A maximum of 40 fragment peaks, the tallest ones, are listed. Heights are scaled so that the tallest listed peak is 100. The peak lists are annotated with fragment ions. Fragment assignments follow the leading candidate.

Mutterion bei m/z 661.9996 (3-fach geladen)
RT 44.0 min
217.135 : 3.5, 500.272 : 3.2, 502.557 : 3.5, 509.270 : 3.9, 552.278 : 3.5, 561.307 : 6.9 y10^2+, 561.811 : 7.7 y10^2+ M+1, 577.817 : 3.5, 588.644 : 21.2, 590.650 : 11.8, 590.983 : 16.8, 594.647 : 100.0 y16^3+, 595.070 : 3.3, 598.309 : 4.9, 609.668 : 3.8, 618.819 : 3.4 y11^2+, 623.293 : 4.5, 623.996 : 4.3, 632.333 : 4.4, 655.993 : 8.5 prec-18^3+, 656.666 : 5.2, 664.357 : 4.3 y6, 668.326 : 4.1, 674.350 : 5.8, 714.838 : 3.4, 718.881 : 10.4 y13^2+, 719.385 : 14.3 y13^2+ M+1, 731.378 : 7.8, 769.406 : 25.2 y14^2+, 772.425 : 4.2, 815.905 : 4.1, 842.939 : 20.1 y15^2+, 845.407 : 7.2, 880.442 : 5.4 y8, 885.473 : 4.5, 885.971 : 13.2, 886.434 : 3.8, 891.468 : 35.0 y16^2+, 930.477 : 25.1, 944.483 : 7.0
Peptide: DSPFTLSDLKDTLEGFAK
Match confidence: probable
Molecular formula: C89H138N20O31
Intensity explained: 56%
Cleavages seen: 8 of 17
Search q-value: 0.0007
Measured neutral mass: 1982.977 Da

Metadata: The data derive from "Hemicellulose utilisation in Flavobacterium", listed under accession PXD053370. Biological source: Flavobacterium sp. F52. The sample: strain: DSM2064 (UW101); material: whole cells; medium: minimal A medium with xyloglucan. Proteins were proteolysed with trypsin. Which instrument? Orbitrap Fusion.